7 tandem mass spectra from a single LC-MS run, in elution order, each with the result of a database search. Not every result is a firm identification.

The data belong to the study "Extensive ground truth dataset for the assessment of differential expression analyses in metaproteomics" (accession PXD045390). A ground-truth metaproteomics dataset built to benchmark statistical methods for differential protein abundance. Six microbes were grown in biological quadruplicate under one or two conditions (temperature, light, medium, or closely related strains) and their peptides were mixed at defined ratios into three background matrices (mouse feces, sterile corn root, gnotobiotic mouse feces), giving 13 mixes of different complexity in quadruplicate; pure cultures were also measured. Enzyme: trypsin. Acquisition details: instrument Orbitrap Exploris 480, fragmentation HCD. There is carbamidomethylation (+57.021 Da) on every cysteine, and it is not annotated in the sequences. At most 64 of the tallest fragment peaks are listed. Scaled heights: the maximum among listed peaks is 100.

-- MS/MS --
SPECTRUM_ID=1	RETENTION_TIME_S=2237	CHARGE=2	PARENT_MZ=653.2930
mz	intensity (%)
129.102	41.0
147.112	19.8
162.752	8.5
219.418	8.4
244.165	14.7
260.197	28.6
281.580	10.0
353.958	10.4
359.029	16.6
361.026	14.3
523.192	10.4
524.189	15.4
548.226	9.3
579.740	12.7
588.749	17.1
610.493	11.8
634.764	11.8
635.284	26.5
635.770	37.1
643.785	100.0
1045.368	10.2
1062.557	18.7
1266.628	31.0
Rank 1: unassigned
Neutral mass: 1304.571 Da

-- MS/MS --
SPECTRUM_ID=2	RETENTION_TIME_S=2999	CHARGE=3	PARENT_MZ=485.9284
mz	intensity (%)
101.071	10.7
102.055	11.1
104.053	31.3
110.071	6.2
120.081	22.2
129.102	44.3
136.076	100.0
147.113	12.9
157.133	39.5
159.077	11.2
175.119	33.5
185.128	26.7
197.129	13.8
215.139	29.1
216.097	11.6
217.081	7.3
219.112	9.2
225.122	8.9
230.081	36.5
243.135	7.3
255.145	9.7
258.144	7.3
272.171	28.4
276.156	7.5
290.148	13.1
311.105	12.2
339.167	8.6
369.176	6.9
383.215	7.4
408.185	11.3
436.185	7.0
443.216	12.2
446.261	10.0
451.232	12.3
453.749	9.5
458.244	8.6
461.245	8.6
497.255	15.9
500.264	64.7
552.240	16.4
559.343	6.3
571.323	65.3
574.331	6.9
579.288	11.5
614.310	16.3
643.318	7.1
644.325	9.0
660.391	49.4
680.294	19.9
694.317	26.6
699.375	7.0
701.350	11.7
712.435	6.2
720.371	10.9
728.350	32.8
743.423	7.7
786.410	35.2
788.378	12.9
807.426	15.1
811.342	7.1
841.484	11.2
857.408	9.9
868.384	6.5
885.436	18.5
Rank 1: KLSEIPSGFNAHR (90%)
Modified residues: none
Elemental formula: C64H102N20O19
Neutral mass: 1454.763 Da
Assigned peaks: y1 175.119, y3 383.215, y4 497.255, y5 644.325, y6 701.350, y7 788.378, y8 885.436, y8++ 443.216, immonium E 102.055, immonium H 110.071, immonium F 120.081
Probably mixed in: YM(+15.99)TIAVEK [z=2] - y1 147.113, y2 276.156, b2 311.105, y4 446.261, y5 559.343, y6 660.391, y7 807.426

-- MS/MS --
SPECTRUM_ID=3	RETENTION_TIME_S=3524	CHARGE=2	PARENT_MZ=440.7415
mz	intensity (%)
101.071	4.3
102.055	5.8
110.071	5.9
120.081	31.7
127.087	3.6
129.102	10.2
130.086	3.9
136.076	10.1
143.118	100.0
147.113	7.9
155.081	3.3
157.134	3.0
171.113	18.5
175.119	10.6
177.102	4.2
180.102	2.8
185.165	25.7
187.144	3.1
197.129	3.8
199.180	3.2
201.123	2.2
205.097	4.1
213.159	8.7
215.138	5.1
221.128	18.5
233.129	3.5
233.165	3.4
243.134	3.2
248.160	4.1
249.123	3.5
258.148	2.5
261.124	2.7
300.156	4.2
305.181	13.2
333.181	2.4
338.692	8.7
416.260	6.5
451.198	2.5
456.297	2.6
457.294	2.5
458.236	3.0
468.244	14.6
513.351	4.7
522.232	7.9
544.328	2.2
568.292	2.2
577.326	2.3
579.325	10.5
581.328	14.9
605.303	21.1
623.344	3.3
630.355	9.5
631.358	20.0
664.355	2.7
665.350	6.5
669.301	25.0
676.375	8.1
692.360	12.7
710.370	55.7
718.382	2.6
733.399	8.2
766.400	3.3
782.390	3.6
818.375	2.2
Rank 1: GIELYGTK (98%)
Modified residues: none
Elemental formula: C40H65N9O13
Neutral mass: 879.468 Da
Assigned peaks: y1 147.113, y2 248.160, y3 305.181, y4 468.244, y5 581.328, y6 710.370, b2 171.113, b3 300.156, y1-H2O 129.102, y1-NH3 130.086, y6-H2O 692.360, a2 143.118, int. IE-CO 215.138, int. IE 243.134, immonium E 102.055, immonium Y 136.076

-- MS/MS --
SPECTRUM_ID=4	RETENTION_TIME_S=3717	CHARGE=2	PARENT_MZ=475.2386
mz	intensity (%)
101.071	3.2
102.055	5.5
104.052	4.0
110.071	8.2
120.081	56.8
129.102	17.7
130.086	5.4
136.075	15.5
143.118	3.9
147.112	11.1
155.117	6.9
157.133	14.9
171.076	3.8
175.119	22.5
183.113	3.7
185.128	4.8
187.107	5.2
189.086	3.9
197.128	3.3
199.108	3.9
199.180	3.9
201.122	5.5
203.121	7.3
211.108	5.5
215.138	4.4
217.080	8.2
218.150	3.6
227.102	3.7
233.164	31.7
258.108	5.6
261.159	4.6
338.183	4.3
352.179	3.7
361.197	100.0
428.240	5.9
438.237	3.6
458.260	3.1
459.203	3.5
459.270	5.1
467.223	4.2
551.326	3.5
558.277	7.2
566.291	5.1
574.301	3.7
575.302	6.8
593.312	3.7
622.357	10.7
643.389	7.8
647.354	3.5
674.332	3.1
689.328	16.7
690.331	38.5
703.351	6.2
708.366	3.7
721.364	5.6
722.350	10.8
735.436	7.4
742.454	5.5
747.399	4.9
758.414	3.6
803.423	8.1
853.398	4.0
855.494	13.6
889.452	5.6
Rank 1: FIDDGGIGR (55%); else other (45%)
Neutral mass: 948.463 Da
Assigned peaks: y1 175.119, y5 459.270, y6 574.301, y7 689.328, b2 261.159, a2 233.164, immonium F 120.081

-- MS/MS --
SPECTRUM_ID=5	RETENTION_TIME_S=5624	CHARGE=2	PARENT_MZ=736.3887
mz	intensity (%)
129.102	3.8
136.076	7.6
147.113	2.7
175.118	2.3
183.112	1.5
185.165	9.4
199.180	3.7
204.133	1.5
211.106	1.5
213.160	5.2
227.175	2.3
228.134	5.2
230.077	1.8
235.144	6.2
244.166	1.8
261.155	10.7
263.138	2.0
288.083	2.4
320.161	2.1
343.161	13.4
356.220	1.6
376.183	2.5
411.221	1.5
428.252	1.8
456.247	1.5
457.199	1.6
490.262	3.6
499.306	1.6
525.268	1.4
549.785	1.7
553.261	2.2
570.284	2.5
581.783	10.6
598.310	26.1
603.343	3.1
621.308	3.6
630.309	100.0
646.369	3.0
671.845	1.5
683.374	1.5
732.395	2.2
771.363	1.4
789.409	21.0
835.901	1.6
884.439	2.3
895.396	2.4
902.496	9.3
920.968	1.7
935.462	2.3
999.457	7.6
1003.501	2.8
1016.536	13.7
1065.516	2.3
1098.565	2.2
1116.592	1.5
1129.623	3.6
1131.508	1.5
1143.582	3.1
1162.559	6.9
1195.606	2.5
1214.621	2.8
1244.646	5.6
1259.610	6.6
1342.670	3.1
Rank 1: LNDLNLGEISVER (99%)
Modified residues: none
Elemental formula: C62H106N18O23
Neutral mass: 1470.763 Da
Assigned peaks: y1 175.118, y4 490.262, y5 603.343, y6 732.395, y7 789.409, y8 902.496, y9 1016.536, y10 1129.623, y11 1244.646, b2 228.134, b3 343.161, b4 456.247, b5 570.284, b6 683.374, b2-NH3 211.106, b5-NH3 553.261, a4 428.252
Probably mixed in: LVPPGIMM(+15.99)QIDGGK [z=2] - y1 147.113, y2 204.133, b2 213.160, y3 261.155, y4 376.183, y8 895.396, y11 1162.559, y12 1259.610

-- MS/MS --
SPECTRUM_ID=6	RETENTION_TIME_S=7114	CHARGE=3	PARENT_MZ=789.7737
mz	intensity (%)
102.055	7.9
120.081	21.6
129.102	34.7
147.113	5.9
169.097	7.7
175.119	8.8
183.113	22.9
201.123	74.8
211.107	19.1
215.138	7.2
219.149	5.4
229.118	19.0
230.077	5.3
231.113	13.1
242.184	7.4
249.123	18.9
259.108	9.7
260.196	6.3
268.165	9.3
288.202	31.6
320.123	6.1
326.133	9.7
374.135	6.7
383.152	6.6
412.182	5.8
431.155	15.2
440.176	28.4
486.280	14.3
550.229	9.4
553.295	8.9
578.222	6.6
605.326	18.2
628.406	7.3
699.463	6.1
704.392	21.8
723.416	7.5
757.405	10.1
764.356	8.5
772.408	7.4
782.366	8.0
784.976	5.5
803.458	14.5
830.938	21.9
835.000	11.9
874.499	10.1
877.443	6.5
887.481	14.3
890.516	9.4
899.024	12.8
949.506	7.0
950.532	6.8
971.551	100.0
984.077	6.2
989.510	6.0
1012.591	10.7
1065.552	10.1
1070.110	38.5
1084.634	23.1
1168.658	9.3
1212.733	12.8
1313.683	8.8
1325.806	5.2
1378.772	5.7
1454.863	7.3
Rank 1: EVDGGLQTIEIKLPAVVTTDLR (99%)
Modified residues: none
Elemental formula: C104H179N27O35
Neutral mass: 2366.299 Da
Assigned peaks: y1 175.119, y2 288.202, y5 605.326, y6 704.392, y7 803.458, y8 874.499, y9 971.551, y9++ 486.280, y10 1084.634, y11 1212.733, y12 1325.806, y13 1454.863, y15++ 835.000, y16++ 899.024, y18++ 984.077, y19++ 1012.591, y20++ 1070.110, b2 229.118, y16-NH3++ 890.516, b2-H2O 211.107, b3-H2O 326.133, b4-H2O 383.152, b5-H2O 440.176, b8-H2O 782.366, a1 102.055, a2 201.123, int. PA 169.097, int. TI 215.138, int. DGG 230.077, int. IK 242.184, int. PAV 268.165

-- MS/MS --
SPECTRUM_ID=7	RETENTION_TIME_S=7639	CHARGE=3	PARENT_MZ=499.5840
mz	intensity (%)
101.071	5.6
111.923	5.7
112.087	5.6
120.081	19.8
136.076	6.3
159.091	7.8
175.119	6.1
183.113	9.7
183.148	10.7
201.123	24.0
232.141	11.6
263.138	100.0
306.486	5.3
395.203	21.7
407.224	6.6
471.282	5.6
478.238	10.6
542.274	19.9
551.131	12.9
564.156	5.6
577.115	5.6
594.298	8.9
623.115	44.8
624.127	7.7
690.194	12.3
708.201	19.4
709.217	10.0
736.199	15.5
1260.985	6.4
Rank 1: no reliable match
Neutral mass: 1495.730 Da